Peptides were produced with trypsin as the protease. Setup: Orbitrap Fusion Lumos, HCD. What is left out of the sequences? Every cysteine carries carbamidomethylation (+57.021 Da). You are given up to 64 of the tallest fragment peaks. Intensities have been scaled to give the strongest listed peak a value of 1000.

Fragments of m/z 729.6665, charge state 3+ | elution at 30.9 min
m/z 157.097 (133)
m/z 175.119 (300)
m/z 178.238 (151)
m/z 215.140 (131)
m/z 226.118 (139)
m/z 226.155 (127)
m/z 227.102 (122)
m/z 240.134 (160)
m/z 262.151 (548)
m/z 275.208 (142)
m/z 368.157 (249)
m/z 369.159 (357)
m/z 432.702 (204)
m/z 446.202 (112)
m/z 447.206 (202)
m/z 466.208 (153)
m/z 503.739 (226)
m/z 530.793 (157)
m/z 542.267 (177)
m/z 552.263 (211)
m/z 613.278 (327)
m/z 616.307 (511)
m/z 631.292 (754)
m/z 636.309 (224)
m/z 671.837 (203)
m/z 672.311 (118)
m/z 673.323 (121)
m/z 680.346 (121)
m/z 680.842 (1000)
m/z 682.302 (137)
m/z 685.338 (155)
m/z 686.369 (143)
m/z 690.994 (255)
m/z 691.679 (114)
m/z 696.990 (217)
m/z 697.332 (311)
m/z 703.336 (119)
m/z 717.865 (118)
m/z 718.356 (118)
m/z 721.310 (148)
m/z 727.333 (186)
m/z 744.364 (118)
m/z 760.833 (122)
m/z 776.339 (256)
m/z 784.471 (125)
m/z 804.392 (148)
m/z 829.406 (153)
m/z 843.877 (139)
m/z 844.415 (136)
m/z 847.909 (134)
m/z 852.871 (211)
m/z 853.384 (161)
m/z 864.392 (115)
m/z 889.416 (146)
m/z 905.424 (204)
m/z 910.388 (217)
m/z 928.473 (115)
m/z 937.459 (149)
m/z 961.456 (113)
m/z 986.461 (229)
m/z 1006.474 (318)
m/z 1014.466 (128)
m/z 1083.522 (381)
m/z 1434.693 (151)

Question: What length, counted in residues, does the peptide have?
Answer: The peptide is 20 residues long.

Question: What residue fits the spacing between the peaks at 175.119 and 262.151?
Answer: Gap 87.032: serine (S), residue mass 87.032.

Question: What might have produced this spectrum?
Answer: AAHDALRSDS(ph)PPLCPAADSR (prob. 0.85); alternatively AAHDALRS(ph)DSPPLCPAADSR (prob. 0.05)
The fragments leave the site open.

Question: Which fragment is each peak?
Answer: 175.119 (y1+) | 240.134 (internal PAA) | 262.151 (y2+) | 466.208 (b5+) | 503.739 (b10-H3PO4++) | 542.267 (y10++) | 552.263 (b11-H3PO4++) | 616.307 (y6+) | 682.302 (y18+++) | 696.990 (parent-H3PO4+++) | 718.356 (b7-NH3+) | 776.339 (y7+) | 847.909 (y16-H3PO4++) | 852.871 (y15-NH3++) | 889.416 (y8+) | 905.424 (y17-H3PO4++) | 937.459 (b9+) | 986.461 (y9+) | 1006.474 (b10-H3PO4+) | 1083.522 (y10+)